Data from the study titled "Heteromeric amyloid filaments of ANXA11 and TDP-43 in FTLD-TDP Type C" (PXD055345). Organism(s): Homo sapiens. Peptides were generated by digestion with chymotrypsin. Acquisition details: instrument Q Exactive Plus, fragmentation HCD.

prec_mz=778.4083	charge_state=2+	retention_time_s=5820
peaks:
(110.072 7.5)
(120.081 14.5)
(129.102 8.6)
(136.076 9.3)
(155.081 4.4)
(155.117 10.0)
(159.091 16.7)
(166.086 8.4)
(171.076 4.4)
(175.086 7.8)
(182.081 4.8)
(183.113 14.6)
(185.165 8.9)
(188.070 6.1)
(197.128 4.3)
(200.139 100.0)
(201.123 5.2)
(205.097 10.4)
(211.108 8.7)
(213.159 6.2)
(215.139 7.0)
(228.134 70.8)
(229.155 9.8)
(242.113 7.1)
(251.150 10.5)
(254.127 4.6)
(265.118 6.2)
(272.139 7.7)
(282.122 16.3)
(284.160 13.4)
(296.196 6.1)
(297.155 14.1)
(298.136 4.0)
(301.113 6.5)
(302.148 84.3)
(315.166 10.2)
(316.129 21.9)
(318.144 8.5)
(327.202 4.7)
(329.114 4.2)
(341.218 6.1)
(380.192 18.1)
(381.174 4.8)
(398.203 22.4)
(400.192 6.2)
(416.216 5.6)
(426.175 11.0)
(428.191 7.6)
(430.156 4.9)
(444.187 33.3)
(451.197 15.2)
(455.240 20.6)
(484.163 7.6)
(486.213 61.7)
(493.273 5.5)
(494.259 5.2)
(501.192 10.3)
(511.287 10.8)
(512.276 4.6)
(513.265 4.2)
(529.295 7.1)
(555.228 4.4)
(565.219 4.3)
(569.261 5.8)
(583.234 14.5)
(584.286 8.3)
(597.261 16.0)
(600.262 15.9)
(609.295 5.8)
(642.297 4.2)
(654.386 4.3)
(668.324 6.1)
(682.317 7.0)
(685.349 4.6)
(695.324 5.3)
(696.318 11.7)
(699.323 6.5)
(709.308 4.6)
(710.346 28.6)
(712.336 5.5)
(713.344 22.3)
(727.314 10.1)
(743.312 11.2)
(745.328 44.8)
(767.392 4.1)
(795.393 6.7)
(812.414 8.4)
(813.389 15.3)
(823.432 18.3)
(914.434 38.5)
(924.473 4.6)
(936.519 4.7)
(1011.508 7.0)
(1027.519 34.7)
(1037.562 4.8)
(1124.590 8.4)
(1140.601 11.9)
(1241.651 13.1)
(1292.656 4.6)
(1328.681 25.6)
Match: NLSTLITTQEHLW
Confidence in the match: 0.99
Other candidates: none
Formula: C70H110N18O22 | Share of listed intensity explained: 37% | Bonds covered: 10 of 12 | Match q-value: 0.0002 | Protein match: NADH-ubiquinone oxidoreductase chain 1 (MT-ND1, P03886) | Residues: 161-173 | Species: Homo sapiens | Precursor neutral mass: 1554.802 Da
Explained peaks: 200.139: a2+; 228.134: b2+; 914.434: y7+; 1027.519: y8+; 1328.681: y11+; 398.203: b4-H2O+; 455.240: y3+; 380.192: int(EHL); 159.091: immonium W; 813.389: y6+; 297.155: b3-H2O+; 1241.651: y10+; 1140.601: y9+; 511.287: b5-H2O+; 205.097: y1+; 315.166: b3+; 211.108: b2-NH3+; 584.286: y4+; 110.072: immonium H; 529.295: b5+; 416.216: b4+; 712.336: y5+; 512.276: b5-NH3+; 298.136: b3-NH3+